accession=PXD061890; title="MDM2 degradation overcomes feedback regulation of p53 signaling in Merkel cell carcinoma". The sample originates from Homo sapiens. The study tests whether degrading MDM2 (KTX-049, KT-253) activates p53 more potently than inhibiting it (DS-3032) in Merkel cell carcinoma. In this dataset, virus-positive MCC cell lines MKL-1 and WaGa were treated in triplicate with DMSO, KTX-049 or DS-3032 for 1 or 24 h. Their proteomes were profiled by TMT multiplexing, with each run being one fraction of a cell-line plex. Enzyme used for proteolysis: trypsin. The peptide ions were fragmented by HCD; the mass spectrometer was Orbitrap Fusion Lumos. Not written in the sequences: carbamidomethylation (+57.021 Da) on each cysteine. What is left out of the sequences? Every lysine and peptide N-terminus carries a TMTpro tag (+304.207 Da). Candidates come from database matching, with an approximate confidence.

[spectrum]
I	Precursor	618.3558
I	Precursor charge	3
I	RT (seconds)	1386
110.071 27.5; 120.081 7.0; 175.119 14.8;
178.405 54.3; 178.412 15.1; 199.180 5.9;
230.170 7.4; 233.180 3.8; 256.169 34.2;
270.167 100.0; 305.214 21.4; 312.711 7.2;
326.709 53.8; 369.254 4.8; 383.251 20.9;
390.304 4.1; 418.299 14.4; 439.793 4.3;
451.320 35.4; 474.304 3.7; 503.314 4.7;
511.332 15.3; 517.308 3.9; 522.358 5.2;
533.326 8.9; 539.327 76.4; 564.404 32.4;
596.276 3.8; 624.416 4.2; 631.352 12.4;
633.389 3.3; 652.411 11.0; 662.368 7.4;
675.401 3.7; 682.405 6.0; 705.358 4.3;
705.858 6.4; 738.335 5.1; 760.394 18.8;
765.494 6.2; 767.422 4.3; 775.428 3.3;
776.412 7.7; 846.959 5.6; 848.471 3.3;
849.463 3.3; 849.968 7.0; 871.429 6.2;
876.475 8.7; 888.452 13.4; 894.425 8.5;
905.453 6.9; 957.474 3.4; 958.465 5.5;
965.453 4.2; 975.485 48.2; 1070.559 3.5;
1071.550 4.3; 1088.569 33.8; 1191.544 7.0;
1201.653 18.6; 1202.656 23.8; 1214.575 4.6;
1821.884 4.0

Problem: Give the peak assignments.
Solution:
y1 175.119
y4 517.308
y5 631.352
y6 760.394
y7 888.452
y8 975.485
y9 1088.569
y10 1201.653
b2 539.327
b2++ 270.167
b3 652.411
b3++ 326.709
b4 765.494
b4++ 383.251
b5++ 439.793
y7-NH3 871.429
y8-H2O 957.474
y8-NH3 958.465
y9-H2O 1070.559
y9-NH3 1071.550
b6-H2O++ 474.304
a2 511.332
a3 624.416
imm. H 110.071
whole tag 305.214
y10 iso1 1202.656

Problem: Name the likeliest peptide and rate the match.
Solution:
- PHILLSQENTQIR [near certain, 99%]

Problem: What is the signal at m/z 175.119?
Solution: At m/z 175.119: y1, corresponding to the last residue (R), charge 1+.

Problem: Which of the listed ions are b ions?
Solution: b2, b3, b4 and b5.

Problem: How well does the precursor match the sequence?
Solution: A theoretical m/z of 618.3570 puts the error at -1.9 ppm.